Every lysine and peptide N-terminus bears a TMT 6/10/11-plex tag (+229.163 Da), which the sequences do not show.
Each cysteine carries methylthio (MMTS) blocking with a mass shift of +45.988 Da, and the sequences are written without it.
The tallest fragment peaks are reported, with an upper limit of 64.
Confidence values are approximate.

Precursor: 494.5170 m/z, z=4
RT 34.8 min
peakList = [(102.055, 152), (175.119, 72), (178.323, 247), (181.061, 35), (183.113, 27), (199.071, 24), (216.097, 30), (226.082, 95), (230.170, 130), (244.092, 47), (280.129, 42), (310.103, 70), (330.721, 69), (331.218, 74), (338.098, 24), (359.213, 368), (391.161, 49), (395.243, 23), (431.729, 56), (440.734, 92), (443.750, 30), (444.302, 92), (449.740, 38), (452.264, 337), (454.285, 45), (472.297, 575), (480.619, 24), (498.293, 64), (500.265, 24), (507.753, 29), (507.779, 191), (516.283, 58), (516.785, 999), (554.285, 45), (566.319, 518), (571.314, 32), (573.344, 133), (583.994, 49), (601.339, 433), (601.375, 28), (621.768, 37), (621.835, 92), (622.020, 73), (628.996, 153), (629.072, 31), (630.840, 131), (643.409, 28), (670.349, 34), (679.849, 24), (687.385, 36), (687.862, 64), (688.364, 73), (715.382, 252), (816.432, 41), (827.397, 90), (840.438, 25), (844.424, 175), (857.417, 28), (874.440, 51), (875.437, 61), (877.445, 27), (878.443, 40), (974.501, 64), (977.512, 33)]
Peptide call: ELENEVENEQKR, 99%
Elemental formula: C77[13C]8H141N21[15N]2O30
Explained intensity: 76%
Bonds covered: 10 of 11
Observed mass: 1974.039 Da
Order not fixed by the main ion series: Q10-K11
Peak annotations:
| m/z | ion |
|---|---|
| 175.119 | y1+ |
| 330.721 | y3++ |
| 395.243 | y4++ |
| 452.264 | y5++ |
| 516.785 | y6++ |
| 566.319 | y7++ |
| 630.840 | y8++ |
| 687.862 | y9++ |
| 359.213 | b1+ |
| 472.297 | b2+ |
| 601.339 | b3+ |
| 715.382 | b4+ |
| 844.424 | b5+ |
| 643.409 | y3-NH3+ |
| 443.750 | y5-NH3++ |
| 507.779 | y6-H2O++ |
| 621.835 | y8-H2O++ |
| 454.285 | b2-H2O+ |
| 827.397 | b5-NH3+ |
| 331.218 | a1+ |
| 444.302 | a2+ |
| 573.344 | a3+ |
| 687.385 | a4+ |
| 816.432 | a5+ |
| 216.097 | EN-CO internal |
| 226.082 | EN-H2O internal |
| 244.092 | EN internal |
| 102.055 | imm E |
| 230.170 | intact tag |
| 688.364 | y9++ 13C |

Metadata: Taxon: Mus musculus. Conditions of this sample: strain: C57BL/6J; material: quadriceps muscle; extract: TiO2 phosphopeptide enrichment (acetyl-lysine flow-through); sex: male; mixed groups: young, aged, aged + Corylin, pooled reference. Digested with trypsin. The instrument was Orbitrap Fusion Lumos.